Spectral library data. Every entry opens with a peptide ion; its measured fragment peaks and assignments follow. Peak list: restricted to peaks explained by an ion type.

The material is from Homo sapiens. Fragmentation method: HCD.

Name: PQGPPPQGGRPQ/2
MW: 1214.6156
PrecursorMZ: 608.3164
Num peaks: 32
127.087 6 int(GP-CO)
155.082 10 int(GP)
195.114 1 int(PP)
198.124 13 a2
226.119 38 b2
244.130 7 y2
252.135 2 int(GPP)
265.130 1 b3-H2O
266.114 8 b3-NH3
283.140 19 b3
363.167 1 b4-NH3
370.196 6 y7 2+
380.194 5 b4
418.723 32 y8 2+
457.253 1 y4
467.249 44 y9 2+
477.247 2 b5
495.761 6 y10 2+
514.273 11 y5
599.804 8 precursor-NH3 2+
642.333 4 y6
722.357 1 y7-NH3
739.385 36 y7
819.412 3 y8-NH3
836.438 53 y8
916.464 1 y9-NH3
933.492 33 y9
972.504 3 b10
973.486 5 y10-NH3
990.512 100 y10
1101.547 6 y11-NH3
1118.568 4 y11
Match confidence: 99%